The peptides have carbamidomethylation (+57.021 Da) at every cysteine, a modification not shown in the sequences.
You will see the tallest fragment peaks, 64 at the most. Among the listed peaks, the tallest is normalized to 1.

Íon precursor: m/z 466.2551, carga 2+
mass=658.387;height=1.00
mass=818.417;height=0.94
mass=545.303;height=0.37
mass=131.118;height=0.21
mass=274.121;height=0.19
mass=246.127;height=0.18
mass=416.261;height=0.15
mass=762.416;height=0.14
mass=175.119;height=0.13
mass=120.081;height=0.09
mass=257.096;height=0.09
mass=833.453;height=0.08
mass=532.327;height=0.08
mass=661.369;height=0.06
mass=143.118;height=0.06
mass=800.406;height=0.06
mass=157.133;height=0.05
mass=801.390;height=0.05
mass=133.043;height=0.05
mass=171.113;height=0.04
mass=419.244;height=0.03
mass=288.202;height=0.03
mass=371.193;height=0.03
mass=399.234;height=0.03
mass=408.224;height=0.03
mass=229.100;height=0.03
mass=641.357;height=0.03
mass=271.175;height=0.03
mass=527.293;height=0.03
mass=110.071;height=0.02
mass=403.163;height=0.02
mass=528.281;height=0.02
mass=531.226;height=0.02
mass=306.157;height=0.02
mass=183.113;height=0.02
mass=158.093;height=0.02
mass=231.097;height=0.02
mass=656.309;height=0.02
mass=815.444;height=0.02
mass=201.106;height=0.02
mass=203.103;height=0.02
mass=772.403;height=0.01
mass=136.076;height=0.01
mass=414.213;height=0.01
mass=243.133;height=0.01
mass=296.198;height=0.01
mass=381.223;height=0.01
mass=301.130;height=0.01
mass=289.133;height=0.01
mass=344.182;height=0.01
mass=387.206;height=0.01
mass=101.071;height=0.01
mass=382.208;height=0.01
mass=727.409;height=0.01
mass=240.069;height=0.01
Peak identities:
y1: 175.119
y2: 288.202
y3: 416.261
y4: 545.303
y5: 658.387
y6: 818.417
b2: 274.121
b3: 387.206
y1-NH3: 158.093
y2-NH3: 271.175
y3-NH3: 399.234
y4-H2O: 527.293
y4-NH3: 528.281
y5-NH3: 641.357
y6-H2O: 800.406
y6-NH3: 801.390
a2: 246.127
internal LE: 243.133
internal LEQ: 371.193
internal CLE: 403.163
internal CLEQ: 531.226
Imm-Q: 101.071
Imm-C(cam): 133.043
Call: ICLEQLR 0.99
Modified residues: only the fixed ones | Theoretical neutral mass: 930.4957 Da | Bond coverage: 6 of 6
Probably co-isolated: VATELIMR (2+), giving b2 171.113, y2 306.157, y3 419.244, y4 532.327, y5 661.369, y6 762.416, y7 833.453

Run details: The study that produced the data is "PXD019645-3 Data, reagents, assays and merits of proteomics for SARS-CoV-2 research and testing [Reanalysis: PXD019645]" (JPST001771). The sample: material: cells. Digested with trypsin. Source instrument: Orbitrap Fusion Lumos.